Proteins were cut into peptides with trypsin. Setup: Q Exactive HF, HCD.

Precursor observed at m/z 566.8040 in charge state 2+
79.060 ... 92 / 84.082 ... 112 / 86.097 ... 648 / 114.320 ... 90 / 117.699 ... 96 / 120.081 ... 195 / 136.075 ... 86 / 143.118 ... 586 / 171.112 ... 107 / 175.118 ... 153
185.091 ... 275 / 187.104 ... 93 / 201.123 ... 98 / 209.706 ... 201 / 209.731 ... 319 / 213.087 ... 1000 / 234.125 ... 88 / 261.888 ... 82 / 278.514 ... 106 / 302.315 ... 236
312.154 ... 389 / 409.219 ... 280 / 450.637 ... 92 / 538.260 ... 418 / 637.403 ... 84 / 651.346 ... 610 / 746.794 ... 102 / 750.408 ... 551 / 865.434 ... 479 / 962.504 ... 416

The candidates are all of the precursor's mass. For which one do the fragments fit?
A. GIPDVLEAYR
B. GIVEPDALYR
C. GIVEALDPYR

A: GIPDVLEAYR. Looking at matched b and y ions, we get 8 for A, 3 for B and 3 for C.

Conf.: 0.99
Fragment annotation:
- 86.097: imm(L/I)
- 136.075: imm(Y)
- 143.118: a2
- 171.112: b2
- 175.118: y1
- 185.091: internal PD-CO
- 213.087: internal PD
- 312.154: internal PDV
- 409.219: y3
- 538.260: y4
- 651.346: y5
- 750.408: y6
- 865.434: y7
- 962.504: y8